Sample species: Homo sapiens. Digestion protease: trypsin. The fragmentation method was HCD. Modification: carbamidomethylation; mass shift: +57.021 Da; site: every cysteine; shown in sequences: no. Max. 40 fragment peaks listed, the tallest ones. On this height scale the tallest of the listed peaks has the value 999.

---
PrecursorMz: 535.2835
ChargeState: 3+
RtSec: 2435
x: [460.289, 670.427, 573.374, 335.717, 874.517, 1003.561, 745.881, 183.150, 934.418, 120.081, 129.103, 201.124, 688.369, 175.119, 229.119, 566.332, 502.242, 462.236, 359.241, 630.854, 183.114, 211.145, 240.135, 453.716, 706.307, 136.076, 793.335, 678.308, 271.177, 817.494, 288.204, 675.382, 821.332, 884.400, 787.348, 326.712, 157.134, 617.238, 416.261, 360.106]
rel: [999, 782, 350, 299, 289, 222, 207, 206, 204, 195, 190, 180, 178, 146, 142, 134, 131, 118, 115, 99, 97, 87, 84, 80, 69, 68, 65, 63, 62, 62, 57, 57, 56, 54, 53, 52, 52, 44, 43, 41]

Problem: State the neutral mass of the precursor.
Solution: 1602.829 Da, which is the difference m/z − 1.00728 multiplied by 3.

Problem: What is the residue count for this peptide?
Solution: It contains 14 residues.

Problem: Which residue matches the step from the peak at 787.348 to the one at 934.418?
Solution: The spacing comes out at 147.070. That corresponds to phenylalanine (F), residue mass 147.068.

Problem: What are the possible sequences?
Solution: LDN[Deamidated]EKEGFPITAIR
Confidence: firm, 99%
Alternatives: none

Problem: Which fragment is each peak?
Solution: 460.289 -> y4+, 670.427 -> y6+, 573.374 -> y5+, 335.717 -> y6++, 874.517 -> y8+, 1003.561 -> y9+, 745.881 -> y13++, 183.150 -> internal PI-CO, 934.418 -> b8+, 120.081 -> immonium F, 201.124 -> a2+, 688.369 -> y12++, 175.119 -> y1+, 229.119 -> b2+, 566.332 -> y10++, 462.236 -> internal KEGF, 359.241 -> y3+, 630.854 -> y11++, 211.145 -> internal PI, 271.177 -> y2-NH3+, 817.494 -> y7+, 288.204 -> y2+, 787.348 -> b7+, 326.712 -> y6-H2O++, 360.106 -> internal DN[Deamidated]E

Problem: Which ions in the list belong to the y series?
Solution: y1, y2, y3, y4, y5, y6, y7, y8, y9, y10, y11, y12 and y13.

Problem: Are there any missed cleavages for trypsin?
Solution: Count: 1. Location: after K5.

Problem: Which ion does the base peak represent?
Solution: The identity of the m/z 460.289 peak is y4+: the last 4 residues (TAIR), charge 1+.

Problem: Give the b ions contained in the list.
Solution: b2, b7 and b8.